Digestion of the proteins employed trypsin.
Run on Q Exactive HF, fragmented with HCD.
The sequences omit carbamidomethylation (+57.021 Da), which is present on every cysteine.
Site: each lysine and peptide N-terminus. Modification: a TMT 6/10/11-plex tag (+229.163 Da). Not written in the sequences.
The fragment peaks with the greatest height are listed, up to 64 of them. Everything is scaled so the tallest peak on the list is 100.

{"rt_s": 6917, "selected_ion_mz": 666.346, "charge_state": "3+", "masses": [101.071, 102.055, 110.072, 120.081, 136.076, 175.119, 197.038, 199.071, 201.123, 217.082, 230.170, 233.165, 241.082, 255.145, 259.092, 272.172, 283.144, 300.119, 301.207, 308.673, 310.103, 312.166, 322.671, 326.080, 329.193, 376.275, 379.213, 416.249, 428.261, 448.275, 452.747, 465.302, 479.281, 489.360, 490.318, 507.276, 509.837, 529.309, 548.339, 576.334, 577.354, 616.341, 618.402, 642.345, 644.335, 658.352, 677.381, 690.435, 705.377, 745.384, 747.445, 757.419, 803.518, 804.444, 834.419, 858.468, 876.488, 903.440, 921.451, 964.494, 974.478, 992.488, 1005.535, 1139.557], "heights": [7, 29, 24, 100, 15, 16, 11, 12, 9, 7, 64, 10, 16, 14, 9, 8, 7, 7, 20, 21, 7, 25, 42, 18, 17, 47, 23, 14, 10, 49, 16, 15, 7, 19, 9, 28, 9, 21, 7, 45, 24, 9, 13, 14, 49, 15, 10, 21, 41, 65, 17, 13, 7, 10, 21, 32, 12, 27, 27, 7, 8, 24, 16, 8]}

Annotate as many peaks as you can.
immonium Q (101.071), immonium E (102.055), immonium F (120.081), y1 (175.119), int. ES-H2O (199.071), int. LS (201.123), int. ES (217.082), tag ion (230.170), int. EE-H2O (241.082), y2-NH3 (255.145), int. EE (259.092), y2 (272.172), b1 (301.207), y3-NH3 (312.166), y3 (329.193), y4 (428.261), b2 (448.275), y5 (529.309), a3 (548.339), b3 (576.334), y6 (658.352), a4 (677.381), b4 (705.377), y7 (745.384), b5 (834.419), y8 (858.468), b6-H2O (903.440), b6 (921.451), a7 (964.494), b7-H2O (974.478), b7 (992.488), y9 (1005.535), b8 (1139.557)

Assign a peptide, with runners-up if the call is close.
AFQEESAFLSETVGPR (firm)